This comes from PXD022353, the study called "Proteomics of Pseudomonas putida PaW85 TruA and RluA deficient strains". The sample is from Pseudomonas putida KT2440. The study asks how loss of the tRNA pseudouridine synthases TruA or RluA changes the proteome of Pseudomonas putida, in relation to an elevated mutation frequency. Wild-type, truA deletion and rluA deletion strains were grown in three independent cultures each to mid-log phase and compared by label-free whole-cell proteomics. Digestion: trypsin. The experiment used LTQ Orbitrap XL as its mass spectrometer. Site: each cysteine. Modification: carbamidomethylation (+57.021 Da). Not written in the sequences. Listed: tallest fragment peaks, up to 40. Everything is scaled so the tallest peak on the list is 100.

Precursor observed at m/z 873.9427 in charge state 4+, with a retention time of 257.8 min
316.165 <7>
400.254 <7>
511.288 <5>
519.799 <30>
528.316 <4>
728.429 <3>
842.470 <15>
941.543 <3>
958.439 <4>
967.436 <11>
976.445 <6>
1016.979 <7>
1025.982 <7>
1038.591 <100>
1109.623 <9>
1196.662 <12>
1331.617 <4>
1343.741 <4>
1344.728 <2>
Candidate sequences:
* QGGDLGSFGPGQMVKEFDTVVFSAPVNTVQGPVK (prob. 90%)
Cleavages seen: 11 of 33 | Protein: Peptidyl-prolyl cis-trans isomerase C (Rotamase C) (ppiC-II, Q88IC0) | Protein positions: 45-78 | Species: Pseudomonas putida | Neutral mass: 3491.742 Da | Residues whose order the peaks leave open: Q1-T19, T28-V29, G31-K34
Assignments:
400.254	y4
528.316	y5
728.429	y7
842.470	y8
941.543	y9
1038.591	y10
519.799	y10 2+
1109.623	y11
1196.662	y12
1343.741	y13
976.445	b19 2+
1025.982	b20 2+
511.288	y5-NH3
967.436	b19-H2O 2+
1016.979	b20-H2O 2+